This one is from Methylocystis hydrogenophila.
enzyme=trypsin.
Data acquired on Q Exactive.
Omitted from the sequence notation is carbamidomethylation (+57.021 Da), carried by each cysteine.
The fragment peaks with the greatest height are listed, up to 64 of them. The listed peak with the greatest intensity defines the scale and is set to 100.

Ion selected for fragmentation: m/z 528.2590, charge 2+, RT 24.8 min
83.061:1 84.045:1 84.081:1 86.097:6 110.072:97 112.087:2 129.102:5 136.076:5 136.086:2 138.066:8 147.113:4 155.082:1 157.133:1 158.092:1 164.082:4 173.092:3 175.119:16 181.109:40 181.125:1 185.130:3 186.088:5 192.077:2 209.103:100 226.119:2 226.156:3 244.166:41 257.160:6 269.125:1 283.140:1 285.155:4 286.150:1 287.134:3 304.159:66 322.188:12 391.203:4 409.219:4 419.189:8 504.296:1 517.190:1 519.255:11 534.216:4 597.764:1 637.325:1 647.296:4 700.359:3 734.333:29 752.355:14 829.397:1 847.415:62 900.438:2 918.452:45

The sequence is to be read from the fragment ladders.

Precursor record: m/z 528.2590 | charge 2+ | neutral mass 1054.503 Da.

From a start of water plus a proton (19.018), the y ions read from the C-terminal end:
y1 175.119: +156.101 = R
y2 304.159: +129.040 = E
y3 419.189: +115.030 = D
y4 534.216: +115.027 = D
y5 647.296: +113.080 = L/I
y6 734.333: +87.037 = S
y7 847.415: +113.082 = L/I
y8 918.452: +71.037 = A
The gap from the last y ion to the whole peptide (MH+) is 137.06, which corresponds to H

Beginning at a proton (1.007), read the b ions from the N-terminus:
b2 209.103: +208.096 = a gap that fits A + H (order open)
b3 322.188: +113.085 = L/I
b4 409.219: +87.031 = S
b6 637.325: +228.106 = a gap that fits D + L/I, or E + V, or M + P (order open)
b7 752.355: +115.030 = D
The gap from the last b ion to the whole peptide (MH+, less water) is 285.15, which corresponds to a gap that fits E + R, or V + W (order open)

The match is HALSLDDER (calculated mass 1054.504 Da). The masses do not tell L from I, so that choice is not read from the ladders.

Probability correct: 99%
Fragment ions: [(84.045, "E-18 immonium"), (86.097, "L/I immonium"), (110.072, "H immonium"), (112.087, "R-17 immonium"), (157.133, "int. AL-28"), (158.092, "y1-17"), (175.119, "y1"), (181.109, "a2"), (185.130, "int. AL"), (209.103, "b2"), (286.150, "y2-18"), (287.134, "y2-17"), (304.159, "y2"), (322.188, "b3"), (391.203, "b4-18"), (409.219, "b4"), (419.189, "y3"), (504.296, "b5-18"), (517.190, "y4-17"), (519.255, "precursor-18^2"), (534.216, "y4"), (637.325, "b6"), (647.296, "y5"), (734.333, "y6"), (752.355, "b7"), (829.397, "y7-18"), (847.415, "y7"), (900.438, "y8-18"), (918.452, "y8")]